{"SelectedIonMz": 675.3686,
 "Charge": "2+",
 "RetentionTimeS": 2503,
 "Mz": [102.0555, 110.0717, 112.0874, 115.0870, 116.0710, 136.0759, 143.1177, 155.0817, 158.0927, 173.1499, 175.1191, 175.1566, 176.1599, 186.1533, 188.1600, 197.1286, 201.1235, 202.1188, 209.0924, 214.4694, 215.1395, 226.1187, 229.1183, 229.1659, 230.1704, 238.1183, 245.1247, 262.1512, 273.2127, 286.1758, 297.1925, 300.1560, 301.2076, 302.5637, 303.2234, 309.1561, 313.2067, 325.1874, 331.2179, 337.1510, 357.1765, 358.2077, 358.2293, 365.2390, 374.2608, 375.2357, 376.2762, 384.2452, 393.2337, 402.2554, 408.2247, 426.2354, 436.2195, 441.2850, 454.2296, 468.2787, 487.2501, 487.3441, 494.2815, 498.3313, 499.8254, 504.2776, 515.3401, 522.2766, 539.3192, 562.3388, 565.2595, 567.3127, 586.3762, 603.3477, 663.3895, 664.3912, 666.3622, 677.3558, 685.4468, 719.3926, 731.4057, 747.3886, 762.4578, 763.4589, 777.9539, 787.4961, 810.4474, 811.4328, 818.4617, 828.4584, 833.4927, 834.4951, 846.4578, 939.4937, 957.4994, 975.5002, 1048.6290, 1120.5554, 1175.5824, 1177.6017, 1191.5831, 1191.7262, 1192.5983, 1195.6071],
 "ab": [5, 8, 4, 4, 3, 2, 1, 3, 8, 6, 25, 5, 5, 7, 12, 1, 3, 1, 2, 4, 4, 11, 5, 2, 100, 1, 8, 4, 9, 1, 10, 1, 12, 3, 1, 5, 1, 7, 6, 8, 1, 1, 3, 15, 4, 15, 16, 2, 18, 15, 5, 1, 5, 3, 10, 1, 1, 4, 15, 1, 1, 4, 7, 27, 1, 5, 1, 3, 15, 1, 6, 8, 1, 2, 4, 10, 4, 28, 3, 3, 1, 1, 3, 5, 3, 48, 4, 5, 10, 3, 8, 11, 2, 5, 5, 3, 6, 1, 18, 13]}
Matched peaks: 102.06 [imm(E)]; 112.09 [imm(R-NH3)]; 136.08 [imm(Y)]; 158.09 [y1-NH3]; 175.12 [y1]; 226.12 [internal PGA]; 230.17 [intact tag]; 245.12 [y2-NH3]; 262.15 [y2]; 300.16 [internal AVE]; 325.19 [internal PGAV]; 357.18 [internal GAVE]; 358.21 [y3-NH3]; 365.24 [a1]; 375.24 [y3]; 393.23 [b1]; 454.23 [internal PGAVE]; 487.25 [y4-NH3]; 494.28 [a2]; 504.28 [y4]; 522.28 [b2]; 567.31 [internal PGAVEL]; 603.35 [y5]; 666.36 [parent-H2O^2]; 719.39 [a5]; 731.41 [y7]; 747.39 [b5]; 810.45 [y8-H2O]; 811.43 [y8-NH3]; 818.46 [a6]; 828.46 [y8]; 846.46 [b6]; 939.49 [y9-H2O]; 957.50 [y9]; 975.50 [b7]
Likeliest peptide: (+229.16)-YEPGAVELSR 99%
Chemical formula: C57[13C]4H97N14[15N]O19 | Theoretical neutral mass: 1348.7190 Da | Matched intensity: 57% | Bond coverage: 8 of 9 | From protein: Trimeric intracellular cation channel type A (Tmem38a, Q3TMP8) | Residues: 39-48 | Taxon: Mus musculus | Measured neutral mass: 1348.723 Da

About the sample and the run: Organism: Mus musculus. Enzyme: trypsin. Recorded on Q Exactive HF.